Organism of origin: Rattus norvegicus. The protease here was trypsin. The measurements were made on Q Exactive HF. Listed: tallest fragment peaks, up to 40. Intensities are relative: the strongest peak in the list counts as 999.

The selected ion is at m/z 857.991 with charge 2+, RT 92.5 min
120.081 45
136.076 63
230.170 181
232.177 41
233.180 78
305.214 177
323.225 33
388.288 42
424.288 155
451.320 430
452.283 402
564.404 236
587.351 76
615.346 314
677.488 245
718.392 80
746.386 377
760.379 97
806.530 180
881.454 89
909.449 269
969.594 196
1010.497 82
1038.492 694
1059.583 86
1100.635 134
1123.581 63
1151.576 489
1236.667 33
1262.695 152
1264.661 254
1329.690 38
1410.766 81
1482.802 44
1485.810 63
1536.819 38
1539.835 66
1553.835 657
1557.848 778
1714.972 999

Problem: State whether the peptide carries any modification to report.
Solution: Yes, the peptide bears a TMTpro tag on the N-terminus and a TMTpro tag on K8.

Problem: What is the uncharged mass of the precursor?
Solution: Computed: 1713.967 Da. Method: (m/z − 1.00728) × 2.

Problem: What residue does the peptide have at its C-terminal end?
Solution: K, lysine.

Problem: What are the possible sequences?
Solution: [+304.2071]-FYMYELLK[+304.2071] (85%); alternatively [+304.2071]-FYMYEILK[+304.2071] (15%)

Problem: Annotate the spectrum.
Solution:
imm. F: 120.081
imm. Y: 136.076
intact tag: 305.214
a1: 424.288
y1: 451.320
b1: 452.283
y2: 564.404
a2: 587.351
b2: 615.346
y3: 677.488
a3: 718.392
b3: 746.386
y4: 806.530
a4: 881.454
b4: 909.449
y5: 969.594
a5: 1010.497
b5: 1038.492
y6: 1100.635
a6: 1123.581
b6: 1151.576
a7: 1236.667
b7: 1264.661
precursor: 1714.972

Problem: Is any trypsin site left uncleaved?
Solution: Count: 0.

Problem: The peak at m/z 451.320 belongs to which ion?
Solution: The annotation at m/z 451.320 is y1, which stands for the last residue (K), charge 1+.